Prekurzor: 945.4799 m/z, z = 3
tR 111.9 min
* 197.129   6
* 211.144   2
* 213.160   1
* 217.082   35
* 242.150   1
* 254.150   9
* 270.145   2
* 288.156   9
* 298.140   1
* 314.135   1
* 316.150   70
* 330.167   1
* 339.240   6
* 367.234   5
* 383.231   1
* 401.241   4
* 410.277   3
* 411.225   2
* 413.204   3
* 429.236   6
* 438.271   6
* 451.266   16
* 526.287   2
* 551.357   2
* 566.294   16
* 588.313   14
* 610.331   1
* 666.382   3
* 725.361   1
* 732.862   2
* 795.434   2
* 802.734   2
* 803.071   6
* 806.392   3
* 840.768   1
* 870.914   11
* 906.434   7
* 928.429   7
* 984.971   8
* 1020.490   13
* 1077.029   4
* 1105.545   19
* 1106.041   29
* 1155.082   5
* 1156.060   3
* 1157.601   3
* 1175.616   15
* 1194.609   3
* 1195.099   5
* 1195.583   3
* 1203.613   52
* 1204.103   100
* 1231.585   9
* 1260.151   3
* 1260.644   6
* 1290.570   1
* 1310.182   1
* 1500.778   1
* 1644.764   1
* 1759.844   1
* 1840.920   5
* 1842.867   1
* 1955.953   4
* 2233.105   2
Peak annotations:
197.129 → PV internal
211.144 → LP internal
213.160 → VL internal
217.082 → b2
242.150 → GLA internal
254.150 → PVG internal
288.156 → a3
298.140 → b3-18
316.150 → b3
367.234 → LPVG internal
401.241 → a4
411.225 → b4-18
429.236 → b4
438.271 → PVGLA internal
451.266 → y3
526.287 → b5
551.357 → PVGLAL internal
566.294 → y4
588.313 → y9^2
732.862 → y12^2
806.392 → y13^2
870.914 → y14^2
906.434 → y7
928.429 → y15^2
984.971 → y16^2
1020.490 → y17^2
1077.029 → y18^2
1105.545 → y19^2
1106.041 → y19^2 13C
1155.082 → y20^2
1157.601 → y9-18
1175.616 → y9
1195.099 → y21-17^2
1203.613 → y21^2
1260.151 → y22^2
1260.644 → y22^2 13C
Sequence: TDVLPVGLALDEFSSDIRPQDDLYR
ID confidence: firm
Other candidates: n/a
Elemental formula: C125H196N32O43 | Mass error: +1.6 ppm | Cleavages seen: 16 of 24 | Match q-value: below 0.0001 | Measured neutral mass: 2833.418 Da | Residues whose order the peaks leave open: T1-D2, S14-D16, I17-R18, P19-D21, L23-R25

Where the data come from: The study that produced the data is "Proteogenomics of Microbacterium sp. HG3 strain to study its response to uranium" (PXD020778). The sample derives from Microbacterium sp. Experimental condition: strain: HG3. Enzymatic digestion was performed using trypsin. MS used: Q Exactive HF.